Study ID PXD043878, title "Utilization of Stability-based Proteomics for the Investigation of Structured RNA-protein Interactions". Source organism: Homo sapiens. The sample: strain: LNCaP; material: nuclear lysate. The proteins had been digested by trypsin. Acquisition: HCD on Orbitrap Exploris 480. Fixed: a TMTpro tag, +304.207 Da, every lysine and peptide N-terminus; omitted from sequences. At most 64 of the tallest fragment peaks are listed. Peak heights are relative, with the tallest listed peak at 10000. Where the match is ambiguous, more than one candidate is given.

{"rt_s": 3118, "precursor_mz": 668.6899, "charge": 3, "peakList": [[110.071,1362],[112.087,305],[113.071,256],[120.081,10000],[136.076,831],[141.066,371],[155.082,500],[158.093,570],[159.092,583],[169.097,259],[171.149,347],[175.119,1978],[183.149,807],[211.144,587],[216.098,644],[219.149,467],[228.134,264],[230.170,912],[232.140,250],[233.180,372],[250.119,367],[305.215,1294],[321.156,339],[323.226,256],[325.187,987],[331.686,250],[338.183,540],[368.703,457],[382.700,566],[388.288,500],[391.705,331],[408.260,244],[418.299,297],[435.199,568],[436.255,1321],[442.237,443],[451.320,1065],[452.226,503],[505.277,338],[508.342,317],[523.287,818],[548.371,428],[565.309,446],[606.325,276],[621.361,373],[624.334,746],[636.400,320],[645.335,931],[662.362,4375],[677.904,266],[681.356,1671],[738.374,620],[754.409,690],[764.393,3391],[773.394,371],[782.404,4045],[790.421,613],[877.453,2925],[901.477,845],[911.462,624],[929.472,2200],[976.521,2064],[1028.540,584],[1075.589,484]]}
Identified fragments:
* 112.09 = imm. R-NH3
* 120.08 = imm. F
* 136.08 = imm. Y
* 158.09 = y1-NH3
* 175.12 = y1
* 183.15 = int. PL-CO
* 211.14 = int. PL
* 216.10 = int. SQ
* 228.13 = int. LN
* 305.22 = intact tag
* 321.16 = y2-NH3
* 325.19 = int. PLN
* 331.69 = y5 2+
* 338.18 = y2
* 408.26 = a1
* 435.20 = y3-NH3
* 436.26 = b1
* 452.23 = y3
* 505.28 = b2-H2O
* 523.29 = b2
* 565.31 = y4
* 606.33 = b3-H2O
* 624.33 = b3
* 645.34 = y5-NH3
* 662.36 = y5
* 681.36 = b4
* 754.41 = a5
* 764.39 = b5-H2O
* 773.39 = y6-NH3
* 782.40 = b5
* 790.42 = y6
* 877.45 = y7
* 901.48 = a6
* 911.46 = b6-H2O
* 929.47 = b6
* 976.52 = y8
* 1028.54 = b7
* 1075.59 = y9
Call: MSTGTFVVSQPLNYR - 99%
Mods: only the fixed ones
Chemical formula: C83[13C]7H143N21[15N]2O26S
Precursor error: +0.4 ppm
Share of listed intensity explained: 80%
Backbone bonds with an ion: 14 of 14
Taxon: Homo sapiens